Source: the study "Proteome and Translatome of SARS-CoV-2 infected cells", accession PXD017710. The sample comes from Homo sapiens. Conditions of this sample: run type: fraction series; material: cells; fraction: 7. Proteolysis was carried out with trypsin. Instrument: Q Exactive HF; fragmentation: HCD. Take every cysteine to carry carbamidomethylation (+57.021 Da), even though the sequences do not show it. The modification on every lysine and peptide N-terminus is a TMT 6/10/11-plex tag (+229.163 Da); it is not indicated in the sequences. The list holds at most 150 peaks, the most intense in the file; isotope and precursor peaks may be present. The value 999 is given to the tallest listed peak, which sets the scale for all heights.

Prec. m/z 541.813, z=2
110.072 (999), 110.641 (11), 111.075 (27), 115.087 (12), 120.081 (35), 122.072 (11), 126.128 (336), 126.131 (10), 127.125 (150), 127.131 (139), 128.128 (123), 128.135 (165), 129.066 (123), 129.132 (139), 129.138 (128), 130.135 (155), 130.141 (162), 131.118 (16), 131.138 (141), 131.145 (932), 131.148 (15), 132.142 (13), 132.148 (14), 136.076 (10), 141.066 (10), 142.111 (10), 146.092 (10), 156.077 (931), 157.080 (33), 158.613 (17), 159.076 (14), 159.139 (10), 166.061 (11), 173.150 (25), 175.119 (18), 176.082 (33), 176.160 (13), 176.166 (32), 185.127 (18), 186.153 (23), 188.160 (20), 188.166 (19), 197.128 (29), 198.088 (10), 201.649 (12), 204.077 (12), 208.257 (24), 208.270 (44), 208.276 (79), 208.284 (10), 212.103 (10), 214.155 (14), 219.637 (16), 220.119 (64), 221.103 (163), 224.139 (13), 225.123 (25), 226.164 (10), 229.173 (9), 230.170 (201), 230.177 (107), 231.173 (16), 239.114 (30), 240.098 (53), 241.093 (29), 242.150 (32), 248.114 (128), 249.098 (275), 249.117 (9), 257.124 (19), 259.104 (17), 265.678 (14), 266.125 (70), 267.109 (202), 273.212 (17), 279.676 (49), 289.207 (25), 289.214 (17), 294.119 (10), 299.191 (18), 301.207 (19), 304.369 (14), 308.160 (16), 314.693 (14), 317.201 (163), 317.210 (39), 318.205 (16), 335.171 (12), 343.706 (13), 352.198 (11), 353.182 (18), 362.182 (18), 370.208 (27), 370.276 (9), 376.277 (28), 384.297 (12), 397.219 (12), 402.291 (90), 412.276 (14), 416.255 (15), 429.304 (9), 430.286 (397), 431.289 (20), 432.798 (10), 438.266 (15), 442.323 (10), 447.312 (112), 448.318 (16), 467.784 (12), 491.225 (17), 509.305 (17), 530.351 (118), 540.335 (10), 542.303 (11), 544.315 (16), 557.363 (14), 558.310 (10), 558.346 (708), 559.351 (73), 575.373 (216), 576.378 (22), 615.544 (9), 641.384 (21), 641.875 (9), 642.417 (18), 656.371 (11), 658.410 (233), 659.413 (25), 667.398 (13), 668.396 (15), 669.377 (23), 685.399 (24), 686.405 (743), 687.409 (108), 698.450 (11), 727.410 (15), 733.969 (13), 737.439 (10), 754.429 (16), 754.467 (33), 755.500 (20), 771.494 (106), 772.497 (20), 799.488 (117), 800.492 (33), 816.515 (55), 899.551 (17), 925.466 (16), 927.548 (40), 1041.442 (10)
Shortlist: {"SLQQLQH": "high, 98%"}
Modifications: only the fixed ones
Elemental formula: C44[13C]4H80N13[15N]O14
Intensity explained: 74%
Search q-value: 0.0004
Protein match: Protein ZNRD2 (ZNRD2, O60232)
Order not shown by the fragments: none
Fragment matches: 156.077 (y1); 397.219 (y3); 317.201 (b1); 430.286 (b2); 558.346 (b3); 686.405 (b4); 799.488 (b5); 927.548 (b6); 266.125 (y2-H2O); 267.109 (y2-NH3); 412.276 (b2-H2O); 668.396 (b4-H2O); 669.377 (b4-NH3); 289.207 (a1); 402.291 (a2); 530.351 (a3); 658.410 (a4); 771.494 (a5); 899.551 (a6); 214.155 (internal LQ-CO); 242.150 (internal LQ); 257.124 (internal QQ); 370.208 (internal LQQ); 110.072 (imm. H); 230.170 (whole tag); 126.128 (tag reporter); 126.131 (tag reporter); 127.125 (tag reporter); 127.131 (tag reporter); 128.128 (tag reporter); 128.135 (tag reporter); 129.132 (tag reporter); 129.138 (tag reporter); 130.135 (tag reporter); 130.141 (tag reporter); 131.138 (tag reporter); 131.145 (tag reporter); 131.148 (tag reporter); 111.075 (imm. H M+1); 132.142 (tag reporter M+1); 132.148 (tag reporter M+1); 157.080 (y1 M+1); 231.173 (whole tag M+1); 318.205 (b1 M+1); 431.289 (b2 M+1); 559.351 (b3 M+1); 659.413 (a4 M+1); 687.409 (b4 M+1); 772.497 (a5 M+1); 800.492 (b5 M+1)